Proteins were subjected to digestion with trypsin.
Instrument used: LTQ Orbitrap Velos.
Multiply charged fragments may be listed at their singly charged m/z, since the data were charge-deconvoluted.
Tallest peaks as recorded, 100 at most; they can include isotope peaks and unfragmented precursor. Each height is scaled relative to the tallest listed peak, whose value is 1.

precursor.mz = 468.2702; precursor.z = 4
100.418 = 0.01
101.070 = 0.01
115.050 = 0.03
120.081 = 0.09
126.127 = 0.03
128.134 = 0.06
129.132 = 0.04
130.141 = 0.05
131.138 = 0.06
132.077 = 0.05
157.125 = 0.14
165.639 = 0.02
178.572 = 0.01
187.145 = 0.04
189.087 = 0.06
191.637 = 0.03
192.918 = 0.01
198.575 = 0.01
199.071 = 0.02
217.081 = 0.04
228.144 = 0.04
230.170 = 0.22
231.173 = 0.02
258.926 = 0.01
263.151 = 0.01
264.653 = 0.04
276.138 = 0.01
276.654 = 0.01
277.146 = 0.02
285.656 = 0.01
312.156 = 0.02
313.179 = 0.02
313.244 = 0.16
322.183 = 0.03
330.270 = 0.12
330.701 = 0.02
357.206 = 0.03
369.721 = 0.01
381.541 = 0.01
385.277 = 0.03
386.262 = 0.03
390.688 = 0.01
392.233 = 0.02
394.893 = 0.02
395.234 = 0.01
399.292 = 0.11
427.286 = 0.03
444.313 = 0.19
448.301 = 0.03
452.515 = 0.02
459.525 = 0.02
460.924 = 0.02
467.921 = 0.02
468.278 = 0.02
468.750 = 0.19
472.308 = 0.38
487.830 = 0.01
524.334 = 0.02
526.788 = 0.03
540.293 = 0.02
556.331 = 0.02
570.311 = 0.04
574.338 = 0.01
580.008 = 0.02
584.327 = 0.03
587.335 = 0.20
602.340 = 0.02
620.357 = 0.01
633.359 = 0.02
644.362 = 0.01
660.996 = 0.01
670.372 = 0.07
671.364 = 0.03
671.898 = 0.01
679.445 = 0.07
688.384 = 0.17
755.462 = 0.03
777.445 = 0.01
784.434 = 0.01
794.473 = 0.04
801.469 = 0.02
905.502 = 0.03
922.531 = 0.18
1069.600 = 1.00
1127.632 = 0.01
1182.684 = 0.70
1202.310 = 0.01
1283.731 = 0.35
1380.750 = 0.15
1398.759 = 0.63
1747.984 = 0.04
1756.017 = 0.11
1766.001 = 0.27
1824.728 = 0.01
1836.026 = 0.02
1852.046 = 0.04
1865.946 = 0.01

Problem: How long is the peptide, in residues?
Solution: It has 11 residues.

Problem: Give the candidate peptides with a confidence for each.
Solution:
1) NK(tmt)DTLFQDFK(tmt)R | very strong, 99%

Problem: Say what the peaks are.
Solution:
mz,ion
1069.600,y6
1182.684,y7
1398.759,y9
472.308,b2
1283.731,y8
230.170,whole tag
587.335,b3
444.313,a2
922.531,y5
688.384,b4
1380.750,y9-H2O
1756.017,y10
120.081,imm F
670.372,b4-H2O
679.445,y3
128.134,reporter
189.087,int(DT-CO)
131.138,reporter
130.141,reporter
217.081,int(DT)
794.473,y4
570.311,b3-NH3
228.144,b2-NH3 2+
129.132,reporter
357.206,y6 3+
526.788,y6-NH3 2+
126.127,reporter
905.502,y5-NH3
633.359,y8-H2O 2+
199.071,int(DT-H2O)
556.331,int(K(tmt)DT-H2O)
801.469,b5
231.173,whole tag isotope
392.233,b5-H2O 2+
285.656,b3-NH3 2+
574.338,int(K(tmt)DT)
777.445,y4-NH3
784.434,b5-NH3
620.357,int(DFK(tmt))
101.070,imm Q

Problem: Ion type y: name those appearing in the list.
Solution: y3, y4, y5, y6, y7, y8, y9 and y10.

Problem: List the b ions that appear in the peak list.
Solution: b2, b3, b4 and b5.

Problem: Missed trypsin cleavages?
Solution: No cut occurred after K2 and K10, so the count is 2.